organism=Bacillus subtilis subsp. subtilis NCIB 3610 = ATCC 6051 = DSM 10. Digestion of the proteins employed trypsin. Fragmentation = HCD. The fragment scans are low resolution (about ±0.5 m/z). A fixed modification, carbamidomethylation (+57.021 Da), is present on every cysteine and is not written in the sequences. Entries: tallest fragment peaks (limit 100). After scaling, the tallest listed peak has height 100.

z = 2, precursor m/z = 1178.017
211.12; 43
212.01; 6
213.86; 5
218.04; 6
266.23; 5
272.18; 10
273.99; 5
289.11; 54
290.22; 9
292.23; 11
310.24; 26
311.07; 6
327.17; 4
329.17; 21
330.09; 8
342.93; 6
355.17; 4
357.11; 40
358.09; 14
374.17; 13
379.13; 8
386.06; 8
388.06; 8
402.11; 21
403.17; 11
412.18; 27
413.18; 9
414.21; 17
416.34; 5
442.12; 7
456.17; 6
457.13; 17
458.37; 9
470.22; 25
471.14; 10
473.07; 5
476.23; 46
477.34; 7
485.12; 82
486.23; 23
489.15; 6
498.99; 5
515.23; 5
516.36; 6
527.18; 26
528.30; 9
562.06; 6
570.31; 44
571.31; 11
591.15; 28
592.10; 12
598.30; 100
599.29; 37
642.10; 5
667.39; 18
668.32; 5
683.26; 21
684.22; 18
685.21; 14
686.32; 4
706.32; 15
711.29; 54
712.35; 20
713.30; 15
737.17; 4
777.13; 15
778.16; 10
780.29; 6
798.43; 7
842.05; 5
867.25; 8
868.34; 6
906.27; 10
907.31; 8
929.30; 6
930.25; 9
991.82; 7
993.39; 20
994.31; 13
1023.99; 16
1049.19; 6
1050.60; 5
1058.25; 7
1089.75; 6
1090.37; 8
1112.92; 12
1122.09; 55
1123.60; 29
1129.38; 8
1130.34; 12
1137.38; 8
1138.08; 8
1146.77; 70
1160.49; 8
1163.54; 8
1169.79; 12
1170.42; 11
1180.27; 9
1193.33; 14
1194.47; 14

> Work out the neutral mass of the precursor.
2354.019 Da, which is the difference m/z − 1.00728 multiplied by 2.

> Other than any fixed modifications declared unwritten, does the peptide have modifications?
Reportable modification: yes; oxidation on M19.

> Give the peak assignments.
211.12 is b2, 272.18 is y2, 292.23 is b3-H2O, 310.24 is b3, 329.17 is y3, 470.22 is b4, 471.14 is b4 isotope, 476.23 is y4, 477.34 is y4 isotope, 527.18 is b5, 528.30 is b5 isotope, 570.31 is a6, 591.15 is y5, 592.10 is y5 isotope, 598.30 is b6, 599.29 is b6 isotope, 706.32 is y6, 711.29 is b7, 712.35 is b7 isotope, 780.29 is b8-H2O, 798.43 is b8, 906.27 is y8, 993.39 is y9, 994.31 is y9 isotope, 1193.33 is y11

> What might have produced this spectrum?
IPVCGAISSYNAESEADDM[Oxidation]GPR, probability 0.99

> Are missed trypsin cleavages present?
Count: 0.

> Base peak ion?
At m/z 598.30 the ion is b6, which denotes the first 6 residues (IPVCGA), charge 1+.